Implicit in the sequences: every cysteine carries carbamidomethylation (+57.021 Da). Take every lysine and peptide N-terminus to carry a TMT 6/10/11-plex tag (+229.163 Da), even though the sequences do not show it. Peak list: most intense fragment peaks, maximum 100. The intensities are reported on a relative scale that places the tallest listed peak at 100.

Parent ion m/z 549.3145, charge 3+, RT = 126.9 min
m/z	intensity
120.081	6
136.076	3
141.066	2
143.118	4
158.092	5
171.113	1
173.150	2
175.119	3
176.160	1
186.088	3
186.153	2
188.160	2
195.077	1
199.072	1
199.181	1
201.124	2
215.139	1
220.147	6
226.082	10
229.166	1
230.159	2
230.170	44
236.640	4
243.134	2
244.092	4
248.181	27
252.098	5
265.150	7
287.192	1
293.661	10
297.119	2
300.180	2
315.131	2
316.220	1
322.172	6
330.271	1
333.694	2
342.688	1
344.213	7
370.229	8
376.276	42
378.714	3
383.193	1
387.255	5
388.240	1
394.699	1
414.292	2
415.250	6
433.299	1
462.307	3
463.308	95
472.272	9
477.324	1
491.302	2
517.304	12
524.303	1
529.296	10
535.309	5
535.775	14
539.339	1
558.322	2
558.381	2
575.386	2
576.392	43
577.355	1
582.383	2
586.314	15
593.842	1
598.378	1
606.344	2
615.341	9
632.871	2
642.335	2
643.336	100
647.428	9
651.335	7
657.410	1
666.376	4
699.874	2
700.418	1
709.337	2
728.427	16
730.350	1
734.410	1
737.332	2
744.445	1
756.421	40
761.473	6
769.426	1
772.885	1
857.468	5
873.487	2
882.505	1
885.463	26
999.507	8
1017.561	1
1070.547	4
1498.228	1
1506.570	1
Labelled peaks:
y1 +K	376.276
y2 +S	463.308
y3 +L	576.392
y4 +A	647.428
y5 +N	761.473
b1 +N	344.213
b2 +A	415.250
b3 +G	472.272
b4 +G	529.296
b5 +G	586.314
b6 +G	643.336
b7 +L	756.421
b8 +E	885.463
b9 +N	999.507
b10 +A	1070.547
y3-H2O	558.381
y5-NH3	744.445
y6-NH3	873.487
a1	316.220
a2	387.255
a5	558.322
a6	615.341
a7	728.427
a8	857.468
internal GL-CO	143.118
internal NA-CO	158.092
internal GL	171.113
internal NA	186.088
internal LS	201.124
internal LE-CO	215.139
internal EN-H2O	226.082
internal LE	243.134
internal EN	244.092
internal ENA-H2O	297.119
internal ENA	315.131
tag ion	230.170
Matches: {"NAGGGGLENALSK": "firm"}
Mods: only the fixed ones; Formula: C64[13C]8H122N18[15N]2O23; Matched intensity: 73%; Cleavages seen: 12 of 12; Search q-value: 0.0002; Source protein: Immunity-related GTPase family Q protein (IRGQ, Q8WZA9); Position in protein: 356-368

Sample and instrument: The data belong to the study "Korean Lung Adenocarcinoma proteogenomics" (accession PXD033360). Sample organism: Homo sapiens. Conditions of this sample: material: lung tissue; clinical group: never-smoker lung adenocarcinoma without EGFR or ALK alteration; extract: tryptic peptides, high-pH reversed-phase fraction, global proteome; fraction: 19. Proteins were proteolysed with trypsin. Mass spectrometer: Q Exactive. Fragmentation method: HCD.